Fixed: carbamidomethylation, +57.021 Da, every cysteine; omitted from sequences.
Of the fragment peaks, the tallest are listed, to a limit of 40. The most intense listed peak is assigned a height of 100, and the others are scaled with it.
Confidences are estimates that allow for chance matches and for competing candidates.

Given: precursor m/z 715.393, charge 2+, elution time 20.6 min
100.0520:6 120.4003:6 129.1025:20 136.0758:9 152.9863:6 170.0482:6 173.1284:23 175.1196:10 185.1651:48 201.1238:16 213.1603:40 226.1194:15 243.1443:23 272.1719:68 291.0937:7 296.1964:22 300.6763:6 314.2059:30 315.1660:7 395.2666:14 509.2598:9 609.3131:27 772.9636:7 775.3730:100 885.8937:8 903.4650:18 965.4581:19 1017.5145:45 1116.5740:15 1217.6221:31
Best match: LVTVNKPNYEPR [99%]
Mods: none | Monoisotopic mass: 1428.7725 Da | Intensity explained: 84% | Bond coverage: 7 of 11 | Specificity: one end was not made by the enzyme | Residues the ladder does not order: L1-V2, P7-E10
Peak identities:
y6 775.3730
y2 272.1719
a2 185.1651
y8 1017.5145
b2 213.1603
y10 1217.6221
b3 314.2059
y10^2 609.3131
int NK 243.1443
int VT-CO 173.1284
b3-H2O 296.1964
y7 903.4650
int VT 201.1238
y9 1116.5740
b4-H2O 395.2666
y1 175.1196
y8^2 509.2598
immonium Y 136.0758
int TVN 315.1660

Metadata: Digest: trypsin. MS instrument: Q Exactive HF | fragmentation: HCD.